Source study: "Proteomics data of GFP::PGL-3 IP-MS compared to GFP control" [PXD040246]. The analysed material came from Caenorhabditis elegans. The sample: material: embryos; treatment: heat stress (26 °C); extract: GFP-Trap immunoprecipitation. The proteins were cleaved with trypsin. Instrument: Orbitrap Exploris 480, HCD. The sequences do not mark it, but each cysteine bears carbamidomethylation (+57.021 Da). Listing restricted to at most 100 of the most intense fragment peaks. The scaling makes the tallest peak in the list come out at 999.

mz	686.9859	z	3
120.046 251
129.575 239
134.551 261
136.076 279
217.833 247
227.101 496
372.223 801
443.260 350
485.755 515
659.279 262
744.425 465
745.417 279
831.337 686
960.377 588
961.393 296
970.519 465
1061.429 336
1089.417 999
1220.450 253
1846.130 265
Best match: RNSDWGDEEPETTVAPAGK
Confidence in the match: 90%
Mods: none | Calculated mass: 2057.9290 Da | Precursor error: +3.3 ppm | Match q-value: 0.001 | Observed mass: 2057.936 Da | Order taken from the database: R1-W5, G6-D7, P10-E11, T12-V14, P16-K19
Assigned peaks:
  129.58 y(3)-NH3++
  227.10 internal EP
  372.22 y(4)
  443.26 y(5)
  485.76 y(10)++
  659.28 b(5)
  744.43 y(8)
  831.34 b(7)
  960.38 b(8)
  970.52 y(10)
  1061.43 a(9)
  1089.42 b(9)